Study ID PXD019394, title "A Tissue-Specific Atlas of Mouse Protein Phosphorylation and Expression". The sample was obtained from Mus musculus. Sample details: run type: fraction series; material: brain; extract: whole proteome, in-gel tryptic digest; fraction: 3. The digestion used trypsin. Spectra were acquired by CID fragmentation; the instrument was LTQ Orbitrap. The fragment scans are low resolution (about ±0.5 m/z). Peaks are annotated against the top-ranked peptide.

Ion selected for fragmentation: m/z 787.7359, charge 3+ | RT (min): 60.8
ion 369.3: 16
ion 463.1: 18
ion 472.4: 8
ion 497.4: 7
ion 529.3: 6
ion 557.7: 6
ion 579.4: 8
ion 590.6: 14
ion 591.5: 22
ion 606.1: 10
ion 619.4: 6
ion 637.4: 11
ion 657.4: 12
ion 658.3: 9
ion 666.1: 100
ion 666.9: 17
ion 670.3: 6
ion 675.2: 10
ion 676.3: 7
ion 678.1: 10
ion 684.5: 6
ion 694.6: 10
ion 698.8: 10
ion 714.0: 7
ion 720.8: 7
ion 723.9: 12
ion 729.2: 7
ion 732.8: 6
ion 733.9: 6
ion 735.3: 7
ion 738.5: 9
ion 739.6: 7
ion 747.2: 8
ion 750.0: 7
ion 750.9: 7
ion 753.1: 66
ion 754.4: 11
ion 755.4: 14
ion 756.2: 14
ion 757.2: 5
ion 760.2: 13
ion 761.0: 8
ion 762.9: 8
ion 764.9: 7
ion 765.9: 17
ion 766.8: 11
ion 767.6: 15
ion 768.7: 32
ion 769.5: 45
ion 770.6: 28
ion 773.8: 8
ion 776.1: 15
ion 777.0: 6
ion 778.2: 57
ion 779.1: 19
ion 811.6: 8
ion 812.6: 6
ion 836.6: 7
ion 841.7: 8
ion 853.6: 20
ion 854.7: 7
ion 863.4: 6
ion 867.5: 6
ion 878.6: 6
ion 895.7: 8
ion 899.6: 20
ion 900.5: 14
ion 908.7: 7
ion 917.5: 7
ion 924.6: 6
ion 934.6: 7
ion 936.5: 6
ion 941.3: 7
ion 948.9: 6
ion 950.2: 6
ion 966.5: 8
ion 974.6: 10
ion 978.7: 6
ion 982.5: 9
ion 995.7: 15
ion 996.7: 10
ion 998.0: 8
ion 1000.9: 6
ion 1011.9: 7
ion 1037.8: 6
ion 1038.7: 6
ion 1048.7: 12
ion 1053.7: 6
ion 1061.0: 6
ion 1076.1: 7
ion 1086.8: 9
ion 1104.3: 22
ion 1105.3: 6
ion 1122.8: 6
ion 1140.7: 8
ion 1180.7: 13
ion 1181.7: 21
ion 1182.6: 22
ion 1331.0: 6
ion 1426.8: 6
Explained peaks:
369.3,y3+
497.4,y4+
657.4,y5+
899.6,y7+
1180.7,y10+
1011.9,y19++
754.4,b7+
853.6,b8+
924.6,b9+
995.7,b10+
1181.7,b12+
591.5,b12++
769.5,y6-NH3+
637.4,b6-H2O+
836.6,b8-NH3+
978.7,b10-NH3+
770.6,y6-NH3+ iso1
854.7,b8+ iso1
900.5,y7+ iso1
996.7,b10+ iso1
Top candidate: QNPTDVVVAAGEPAILEC[Carbamidomethyl]QPPR [0.90]
Modified residues: carbamidomethylation on C18; Molecular formula: C101H165N29O34S; Calculated monoisotopic mass: 2360.1794 Da; Precursor error: +2.7 ppm; Bond coverage: 10 of 21; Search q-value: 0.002; From protein: Roundabout homolog 2 (Robo2, Q7TPD3); Species: Mus musculus; Precursor neutral mass: 2360.186 Da